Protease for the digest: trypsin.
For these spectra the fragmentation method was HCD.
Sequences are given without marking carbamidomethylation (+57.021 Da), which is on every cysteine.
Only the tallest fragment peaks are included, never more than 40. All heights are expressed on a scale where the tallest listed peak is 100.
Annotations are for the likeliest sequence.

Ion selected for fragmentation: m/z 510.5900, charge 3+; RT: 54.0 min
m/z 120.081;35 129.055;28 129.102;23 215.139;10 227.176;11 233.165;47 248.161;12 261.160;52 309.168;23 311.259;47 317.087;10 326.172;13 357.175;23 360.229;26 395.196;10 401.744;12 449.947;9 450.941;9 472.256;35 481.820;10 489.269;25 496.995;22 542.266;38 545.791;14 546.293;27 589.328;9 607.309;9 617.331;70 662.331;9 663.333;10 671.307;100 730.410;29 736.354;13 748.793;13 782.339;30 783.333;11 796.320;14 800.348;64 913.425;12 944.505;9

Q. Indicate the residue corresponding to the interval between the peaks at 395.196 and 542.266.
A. The spacing comes out at 147.070. That corresponds to phenylalanine (F), residue mass 147.068.

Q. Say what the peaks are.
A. y2 +TK at 248.161; y3 +M(+15.99) at 395.196; y4 +F at 542.266; y5 +E at 671.307; y6 +E at 800.348; y7 +L at 913.425; b2 +LF at 261.160; b3 +V at 360.229; b4 +E at 489.269; b5 +Q at 617.331; b6 +L at 730.410; y1-H2O at 129.102; y5-CH4SO at 607.309; y6-CH4SO at 736.354; y6-H2O at 782.339; y6-NH3 at 783.333; a2 at 233.165; VEQ internal at 357.175; immonium F at 120.081

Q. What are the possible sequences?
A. LFVEQLEEFM(+15.99)TK (prob. 0.99)

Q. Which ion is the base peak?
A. mz=671.307; ion=y5; description=the last 5 residues (EFMTK), charge 1+